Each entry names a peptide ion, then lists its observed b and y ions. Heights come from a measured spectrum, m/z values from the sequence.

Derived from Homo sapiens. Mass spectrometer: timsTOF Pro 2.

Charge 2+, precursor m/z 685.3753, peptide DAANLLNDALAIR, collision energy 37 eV
258.108 = 0.27 b3+
359.240 = 0.11 y3+
372.151 = 0.31 b4+
472.324 = 0.16 y4+
485.235 = 0.10 b5+
543.361 = 0.12 y5+
598.320 = 0.17 b6+
658.388 = 0.20 y6+
712.362 = 0.22 b7+
772.431 = 1.00 y7+
827.389 = 0.15 b8+
885.515 = 0.50 y8+
898.427 = 0.15 b9+
998.599 = 0.46 y9+
1112.642 = 0.16 y10+
1183.679 = 0.08 y11+

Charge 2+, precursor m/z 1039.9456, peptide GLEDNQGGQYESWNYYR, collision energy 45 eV
300.155 = 1.00 b3+
501.246 = 0.84 y3+
529.225 = 0.68 b5+
615.289 = 0.64 y4+
657.284 = 0.76 b6+
714.305 = 0.89 b7+
771.327 = 0.77 b8+
801.368 = 0.76 y5+
888.400 = 0.83 y6+
899.385 = 0.82 b9+
1017.442 = 0.43 y7+
1062.449 = 0.52 b10+
1180.506 = 0.64 y8+
1191.491 = 0.46 b11+
1365.586 = 0.19 y10+
1422.607 = 0.67 y11+
1550.666 = 0.26 y12+

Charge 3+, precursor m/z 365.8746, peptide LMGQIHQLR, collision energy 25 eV
277.164 = 0.50 y4++
288.203 = 0.24 y2+
333.706 = 0.35 y5++
416.262 = 0.25 y3+
426.246 = 0.26 y7++
430.212 = 0.25 b4+
491.766 = 0.22 y8++
553.320 = 1.00 y4+
666.405 = 0.25 y5+
794.463 = 0.29 y6+
851.485 = 0.25 y7+

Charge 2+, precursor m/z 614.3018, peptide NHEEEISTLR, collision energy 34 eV
252.109 = 0.31 b2+
288.203 = 0.66 y2+
381.152 = 0.32 b3+
389.251 = 0.25 y3+
476.283 = 0.29 y4+
510.194 = 0.27 b4+
589.367 = 0.28 y5+
639.237 = 0.27 b5+
718.409 = 0.26 y6+
752.321 = 0.36 b6+
847.452 = 0.10 y7+
976.495 = 1.00 y8+
1053.485 = 0.32 b9+

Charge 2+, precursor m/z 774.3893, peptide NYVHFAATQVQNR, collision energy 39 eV
278.114 = 0.17 b2+
377.182 = 0.56 b3+
514.241 = 0.93 b4+
644.347 = 0.41 y5+
661.309 = 0.71 b5+
732.346 = 0.82 b6+
745.395 = 0.52 y6+
803.383 = 1.00 b7+
816.432 = 0.62 y7+
887.469 = 0.91 y8+
904.431 = 0.68 b8+
1034.538 = 0.48 y9+
1171.597 = 0.45 y10+
1373.660 = 0.29 b12+

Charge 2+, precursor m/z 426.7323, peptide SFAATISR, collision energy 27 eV
235.108 = 0.47 b2+
306.145 = 0.36 b3+
375.235 = 0.29 y3+
476.283 = 0.57 y4+
547.320 = 0.73 y5+
618.357 = 1.00 y6+
765.425 = 0.18 y7+

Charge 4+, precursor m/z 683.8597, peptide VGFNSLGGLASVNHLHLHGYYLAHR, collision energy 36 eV
304.166 = 0.29 b3+
312.178 = 0.48 y2+
383.215 = 0.45 y3+
418.208 = 0.64 b4+
496.299 = 0.49 y4+
505.241 = 0.26 b5+
508.757 = 0.49 y8++
565.299 = 0.54 y9++
618.325 = 0.28 b6+
633.828 = 0.58 y10++
659.362 = 0.23 y5+
675.346 = 0.60 b7+
677.349 = 0.17 b14++
690.370 = 0.17 y11++
732.367 = 0.29 b8+
758.900 = 0.38 y12++
802.421 = 0.31 b16++
815.921 = 0.49 y13++
822.426 = 0.38 y6+
845.452 = 0.38 b9+
865.455 = 0.36 y14++
879.447 = 0.53 y7+
908.971 = 0.80 y15++
916.489 = 0.30 b10+
944.490 = 1.00 y16++
1001.032 = 0.38 y17++
1016.506 = 0.27 y8+
1029.543 = 0.46 y18++
1058.053 = 0.77 y19++
1114.595 = 0.31 y20++
1129.590 = 0.12 y9+
1158.111 = 0.21 y21++
1266.649 = 0.46 y10+
1379.733 = 0.28 y11+

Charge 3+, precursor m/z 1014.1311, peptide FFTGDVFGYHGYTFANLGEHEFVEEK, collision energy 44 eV
295.144 = 0.92 b2+
396.192 = 0.82 b3+
405.198 = 0.60 y3+
453.213 = 0.42 b4+
552.254 = 0.88 y9++
568.240 = 0.45 b5+
667.309 = 0.46 b6+
701.336 = 0.36 y12++
780.377 = 0.16 y6+
814.377 = 0.51 b7+
825.394 = 0.52 y14++
871.398 = 0.08 b8+
917.436 = 0.48 y7+
935.436 = 0.55 y16++
1003.966 = 0.86 y17++
1034.462 = 0.49 b9+
1046.479 = 0.59 y8+
1085.497 = 0.96 y18++
1103.500 = 0.39 y9+
1114.008 = 0.57 y19++
1131.008 = 0.57 b20++
1187.542 = 0.80 y20++
1195.529 = 0.49 b21++
1216.584 = 0.51 y10+
1237.077 = 0.60 y21++
1269.063 = 0.94 b22++
1323.101 = 0.69 y23++
1330.627 = 0.39 y11+
1373.625 = 1.00 y24++
1447.159 = 0.40 y25++
1447.640 = 0.36 b25++

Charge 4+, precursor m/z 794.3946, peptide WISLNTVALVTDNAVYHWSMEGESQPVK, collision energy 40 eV
300.171 = 0.65 b2+
558.325 = 0.48 y5+
614.330 = 0.95 b5+
639.295 = 0.71 y11++
715.377 = 0.40 b6+
744.389 = 0.75 y7+
814.446 = 0.57 b7+
838.891 = 0.50 y14++
873.431 = 0.57 y8+
874.409 = 0.75 y15++
885.483 = 0.59 b8+
931.431 = 1.00 y16++
988.944 = 0.76 y17++
998.567 = 0.29 b9+
1004.472 = 0.16 y9+
1039.468 = 0.43 y18++
1089.002 = 0.66 y19++
1097.635 = 0.57 b10+
1145.544 = 0.90 y20++
1198.683 = 0.44 b11+